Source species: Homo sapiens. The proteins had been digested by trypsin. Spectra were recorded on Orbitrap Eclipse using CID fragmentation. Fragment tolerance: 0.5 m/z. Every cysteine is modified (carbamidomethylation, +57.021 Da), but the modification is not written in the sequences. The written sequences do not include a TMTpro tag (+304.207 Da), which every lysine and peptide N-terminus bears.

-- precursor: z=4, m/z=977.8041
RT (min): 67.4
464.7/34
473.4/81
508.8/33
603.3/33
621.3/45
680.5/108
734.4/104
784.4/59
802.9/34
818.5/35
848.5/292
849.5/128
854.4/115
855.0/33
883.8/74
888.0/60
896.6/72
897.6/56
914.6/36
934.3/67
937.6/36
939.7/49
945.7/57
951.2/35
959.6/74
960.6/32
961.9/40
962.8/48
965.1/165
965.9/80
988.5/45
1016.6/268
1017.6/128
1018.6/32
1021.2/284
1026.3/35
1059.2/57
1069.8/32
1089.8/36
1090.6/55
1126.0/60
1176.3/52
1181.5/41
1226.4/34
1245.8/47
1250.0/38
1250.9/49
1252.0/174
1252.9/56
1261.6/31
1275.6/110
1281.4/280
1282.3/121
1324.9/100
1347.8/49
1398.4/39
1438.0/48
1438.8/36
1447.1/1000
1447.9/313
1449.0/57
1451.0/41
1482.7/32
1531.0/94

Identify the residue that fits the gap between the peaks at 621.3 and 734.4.
Gap 113.1: leucine or isoleucine (L/I), residue mass 113.1.

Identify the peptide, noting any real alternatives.
TQSLNPAPFSPLTAQQMKPEKPSTLQR [near certain]

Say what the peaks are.
473.4 b(6)++, 603.3 b(3)-H2O, 621.3 b(3), 680.5 y(9)++, 734.4 b(4), 848.5 b(5), 849.5 b(5) isotope, 896.6 y(10)++, 945.7 b(6), 965.1 y(20)+++, 1016.6 b(7), 1017.6 b(7) isotope, 1021.2 y(22)+++, 1026.3 y(12)++, 1176.3 y(15)++, 1275.6 b(18)++, 1281.4 y(17)++, 1324.9 y(18)++, 1347.8 b(10), 1398.4 y(19)++, 1447.1 y(20)++, 1531.0 y(22)++